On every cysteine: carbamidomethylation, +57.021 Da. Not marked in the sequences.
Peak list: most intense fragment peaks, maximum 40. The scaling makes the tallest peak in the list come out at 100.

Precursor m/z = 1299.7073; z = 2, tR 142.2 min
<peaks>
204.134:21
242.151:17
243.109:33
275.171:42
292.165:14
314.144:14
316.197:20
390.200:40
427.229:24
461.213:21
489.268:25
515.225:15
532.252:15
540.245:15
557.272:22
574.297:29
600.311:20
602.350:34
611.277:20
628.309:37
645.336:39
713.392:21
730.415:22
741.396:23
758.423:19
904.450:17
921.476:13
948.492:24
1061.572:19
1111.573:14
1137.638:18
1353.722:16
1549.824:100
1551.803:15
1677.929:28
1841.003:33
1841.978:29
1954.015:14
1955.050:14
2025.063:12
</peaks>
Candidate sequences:
1) LANQFAIYKPVTDFFLQLVDAGK - 99%
Chemical formula: C124H188N28O33
Calculated mass: 2597.3894 Da
Precursor mass error: +4.1 ppm
Share of listed intensity explained: 75%
Bonds covered: 14 of 22
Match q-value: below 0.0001
Source protein: Leucine-rich PPR motif-containing protein, mitochondrial (LRPPRC, P42704)
Protein's organism: Homo sapiens
Neutral mass: 2597.400 Da
Order not shown by the fragments: L1-Q4, P10-V11, T12-D13, F14-L16, G22-K23
Assigned peaks:
204.134,y2+
242.151,internal-LQ
243.109,internal-NQ
275.171,y3+
292.165,internal-YK
314.144,internal-ANQ
390.200,y4+
427.229,b4+
461.213,internal-ANQF
489.268,y5+
557.272,b5-NH3+
574.297,b5+
602.350,y6+
628.309,b6-NH3+
645.336,b6+
713.392,y7-NH3+
730.415,y7+
741.396,b7-NH3+
758.423,b7+
904.450,b8-NH3+
921.476,b8+
1137.638,y10+
1353.722,y12+
1549.824,y14+
1677.929,y15+
1841.003,y16+

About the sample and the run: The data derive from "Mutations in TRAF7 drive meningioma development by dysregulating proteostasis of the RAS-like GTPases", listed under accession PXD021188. Taxon: Homo sapiens. Conditions of this sample: material: primary meningeal cells; extract: tryptic digest, total proteome. Peptides were produced with trypsin as the protease. Note that the instrument was Q Exactive HF.